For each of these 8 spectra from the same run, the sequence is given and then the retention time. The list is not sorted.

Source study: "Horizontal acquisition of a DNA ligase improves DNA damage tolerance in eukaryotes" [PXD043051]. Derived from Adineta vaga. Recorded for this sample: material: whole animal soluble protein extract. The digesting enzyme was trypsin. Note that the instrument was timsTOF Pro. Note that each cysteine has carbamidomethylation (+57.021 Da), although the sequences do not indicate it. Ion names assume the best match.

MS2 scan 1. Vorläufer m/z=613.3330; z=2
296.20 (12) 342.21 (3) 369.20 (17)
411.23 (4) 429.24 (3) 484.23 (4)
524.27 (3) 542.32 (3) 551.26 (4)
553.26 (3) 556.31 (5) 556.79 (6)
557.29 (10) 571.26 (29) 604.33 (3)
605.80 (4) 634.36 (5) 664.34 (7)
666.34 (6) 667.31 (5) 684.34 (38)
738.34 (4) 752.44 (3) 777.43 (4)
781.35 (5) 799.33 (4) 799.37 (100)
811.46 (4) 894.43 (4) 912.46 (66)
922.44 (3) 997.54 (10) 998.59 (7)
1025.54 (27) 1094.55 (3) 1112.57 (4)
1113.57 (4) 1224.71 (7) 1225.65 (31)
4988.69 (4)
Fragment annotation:
296.20: b3-H2O+
342.21: int(IID)
369.20: y3+
429.24: int(SIID)
484.23: y4+
542.32: b5+
556.79: y10++
571.26: y5+
604.33: precursor-H2O++
666.34: y6-H2O+
667.31: y6-NH3+
684.34: y6+
781.35: y7-H2O+
799.37: y7+
912.46: y8+
1025.54: y9+
1094.55: y10-H2O+
1112.57: y10+
1113.57: y10+ iso1
1225.65: precursor+
Proposed sequence: LSIIDLSDHGR [0.99]
Retention time: 46.4 min

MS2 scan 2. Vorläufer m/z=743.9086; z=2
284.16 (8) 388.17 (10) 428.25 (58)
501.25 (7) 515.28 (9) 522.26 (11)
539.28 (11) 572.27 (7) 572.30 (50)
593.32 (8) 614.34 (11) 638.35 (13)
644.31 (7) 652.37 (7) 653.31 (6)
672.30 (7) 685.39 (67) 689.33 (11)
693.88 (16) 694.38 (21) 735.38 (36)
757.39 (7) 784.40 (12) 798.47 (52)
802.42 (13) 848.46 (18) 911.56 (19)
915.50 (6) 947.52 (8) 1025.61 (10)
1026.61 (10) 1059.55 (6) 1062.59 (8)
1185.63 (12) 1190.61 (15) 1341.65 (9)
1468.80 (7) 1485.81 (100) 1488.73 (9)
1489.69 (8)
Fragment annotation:
284.16: b3-H2O+
388.17: int(ICN)
428.25: y4+
515.28: y5+
572.30: y6+
593.32: y11++
672.30: b6-NH3+
685.39: y7+
689.33: b6+
735.38: precursor-NH3++
784.40: b7-H2O+
798.47: y8+
802.42: b7+
911.56: y9+
915.50: b8+
1025.61: y10+
1026.61: y10+ iso1
1059.55: b10+
1185.63: y11+
Proposed sequence: TSICNLILGSPPSK [0.90]
Apparently also in the isolation window: VPVENVLGGVGNGFK, charge 2, m/z 743.41; its peaks: b5+ 539.28, b6+ 638.35, y9+ 848.46, y12+ 1190.61
Retention time: 61.4 min

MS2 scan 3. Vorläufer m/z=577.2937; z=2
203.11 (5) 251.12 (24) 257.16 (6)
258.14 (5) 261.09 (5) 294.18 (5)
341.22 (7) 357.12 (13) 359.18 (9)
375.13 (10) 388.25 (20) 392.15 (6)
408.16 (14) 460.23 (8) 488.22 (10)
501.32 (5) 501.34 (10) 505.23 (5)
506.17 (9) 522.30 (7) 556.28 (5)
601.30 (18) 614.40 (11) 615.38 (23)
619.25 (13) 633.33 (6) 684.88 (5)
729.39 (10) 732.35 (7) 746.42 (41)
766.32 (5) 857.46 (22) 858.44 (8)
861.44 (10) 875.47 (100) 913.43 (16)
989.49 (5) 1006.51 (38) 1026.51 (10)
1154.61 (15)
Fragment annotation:
251.12: a2+
257.16: y2-H2O+
258.14: y2-NH3+
341.22: int(NLL)
357.12: int(EMN-H2O)
359.18: int(MNL)
375.13: int(EMN)
388.25: y3+
408.16: b3+
488.22: int(EMNL)
501.34: y4+
506.17: int(MEMN)
615.38: y5+
729.39: y6-NH3+
746.42: y6+
766.32: b6+
857.46: y7-H2O+
858.44: y7-NH3+
875.47: y7+
989.49: y8-NH3+
1006.51: y8+
Proposed sequence: FMEMNLLQK [0.99]
Retention time: 58.2 min

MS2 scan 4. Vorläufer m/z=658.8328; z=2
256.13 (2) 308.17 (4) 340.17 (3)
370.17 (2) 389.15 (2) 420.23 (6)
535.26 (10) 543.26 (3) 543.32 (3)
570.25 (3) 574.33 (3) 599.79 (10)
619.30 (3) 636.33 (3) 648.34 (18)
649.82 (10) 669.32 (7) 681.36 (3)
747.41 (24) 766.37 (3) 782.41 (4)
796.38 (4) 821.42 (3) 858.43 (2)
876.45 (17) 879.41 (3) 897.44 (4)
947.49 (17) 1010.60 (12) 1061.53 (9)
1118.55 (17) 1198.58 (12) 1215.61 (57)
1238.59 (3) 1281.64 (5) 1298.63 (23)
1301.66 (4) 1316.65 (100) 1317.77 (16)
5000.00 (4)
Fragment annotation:
256.13: b3+
370.17: b4+
389.15: int(LDC)
420.23: y3+
535.26: y4+
570.25: b6+
599.79: y11-NH3++
648.34: y5+
649.82: precursor-H2O++
669.32: b7+
747.41: y6+
782.41: b8+
858.43: y7-H2O+
876.45: y7+
879.41: b9-H2O+
897.44: b9+
947.49: y8+
1061.53: y9+
1118.55: y10+
1198.58: y11-NH3+
1215.61: y11+
1316.65: precursor+
Proposed sequence: TPGNAEVLDCLK [0.99]
Retention time: 42.9 min

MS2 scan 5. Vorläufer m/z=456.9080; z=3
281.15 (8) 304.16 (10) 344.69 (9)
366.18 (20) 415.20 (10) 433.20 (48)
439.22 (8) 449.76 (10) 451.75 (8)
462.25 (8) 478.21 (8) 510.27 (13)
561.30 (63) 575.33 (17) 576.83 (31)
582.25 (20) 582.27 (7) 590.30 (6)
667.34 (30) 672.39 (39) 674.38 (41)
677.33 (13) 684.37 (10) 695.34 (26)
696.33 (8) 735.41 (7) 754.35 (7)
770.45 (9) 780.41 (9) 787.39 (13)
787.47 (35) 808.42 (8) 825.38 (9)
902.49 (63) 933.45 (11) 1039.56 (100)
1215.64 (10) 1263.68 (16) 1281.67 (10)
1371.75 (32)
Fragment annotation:
281.15: y4++
304.16: y2+
366.18: int(LHD)
415.20: y3-H2O+
433.20: y3+
451.75: y7++
561.30: y4+
576.83: y9++
582.25: b5+
667.34: a6+
674.38: y5+
677.33: b6-H2O+
695.34: b6+
770.45: y6-NH3+
787.47: y6+
808.42: b7+
902.49: y7+
1039.56: y8+
1263.68: y10-H2O+
1281.67: y10+
Proposed sequence: SELHDLLKEER [0.99]
Retention time: 30.0 min

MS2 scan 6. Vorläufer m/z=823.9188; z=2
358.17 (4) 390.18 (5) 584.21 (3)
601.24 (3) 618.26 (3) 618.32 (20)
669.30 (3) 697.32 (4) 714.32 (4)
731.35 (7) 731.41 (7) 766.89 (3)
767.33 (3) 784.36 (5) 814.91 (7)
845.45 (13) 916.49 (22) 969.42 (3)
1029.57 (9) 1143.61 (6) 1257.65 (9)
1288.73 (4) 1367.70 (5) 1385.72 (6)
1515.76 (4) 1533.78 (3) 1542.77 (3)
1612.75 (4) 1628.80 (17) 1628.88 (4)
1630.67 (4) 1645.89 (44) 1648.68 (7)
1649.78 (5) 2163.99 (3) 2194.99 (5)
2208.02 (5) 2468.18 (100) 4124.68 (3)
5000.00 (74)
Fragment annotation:
390.18: b3+
601.24: b5-NH3+
618.26: b5+
618.32: y5+
714.32: b6-NH3+
731.35: b6+
731.41: y6+
766.89: y13++
814.91: precursor-H2O++
845.45: y7+
916.49: y8+
1029.57: y9+
1143.61: y10+
1257.65: y11+
1367.70: y12-H2O+
1385.72: y12+
1515.76: y13-NH3+
Proposed sequence: NFQNNLANISNEIR [0.99]
Retention time: 57.7 min

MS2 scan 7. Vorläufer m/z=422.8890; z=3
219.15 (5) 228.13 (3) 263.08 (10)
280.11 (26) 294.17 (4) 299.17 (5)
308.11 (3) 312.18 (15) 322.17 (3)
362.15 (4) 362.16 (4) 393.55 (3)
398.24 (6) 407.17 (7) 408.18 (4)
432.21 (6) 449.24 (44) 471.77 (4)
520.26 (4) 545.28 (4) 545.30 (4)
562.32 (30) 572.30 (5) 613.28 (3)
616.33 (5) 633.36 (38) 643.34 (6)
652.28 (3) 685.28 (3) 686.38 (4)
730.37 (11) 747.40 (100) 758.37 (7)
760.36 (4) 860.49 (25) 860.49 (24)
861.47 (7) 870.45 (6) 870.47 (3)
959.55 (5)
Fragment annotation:
228.13: int(LN)
280.11: a2+
294.17: y2-H2O+
299.17: int(LNA)
308.11: b2+
312.18: y2+
398.24: int(VLNA)
407.17: b3+
432.21: y3-NH3+
449.24: y3+
471.77: y8-NH3++
520.26: b4+
545.30: y9-NH3++
562.32: y4+
616.33: y5-NH3+
633.36: y5+
730.37: y6-NH3+
747.40: y6+
860.49: y7+
959.55: y8+
Proposed sequence: CFVLNALHHR [0.99]
Retention time: 27.9 min

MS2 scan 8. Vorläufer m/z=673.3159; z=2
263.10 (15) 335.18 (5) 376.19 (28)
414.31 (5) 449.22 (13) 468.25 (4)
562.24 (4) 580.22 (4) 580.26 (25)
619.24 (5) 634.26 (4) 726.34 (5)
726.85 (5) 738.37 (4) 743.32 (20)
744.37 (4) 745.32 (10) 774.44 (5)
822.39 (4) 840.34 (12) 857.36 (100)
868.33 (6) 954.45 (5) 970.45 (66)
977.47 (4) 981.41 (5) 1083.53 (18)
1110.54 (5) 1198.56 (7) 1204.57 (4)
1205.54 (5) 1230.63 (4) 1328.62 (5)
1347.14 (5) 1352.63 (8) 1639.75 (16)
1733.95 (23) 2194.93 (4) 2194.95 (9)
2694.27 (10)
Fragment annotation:
263.10: b2+
335.18: y3+
376.19: b3+
449.22: y4+
580.26: y5+
743.32: y6+
840.34: y7-NH3+
857.36: y7+
970.45: y8+
1083.53: y9+
1198.56: y10+
Proposed sequence: FDIINYMNGMK [0.99]
Retention time: 74.5 min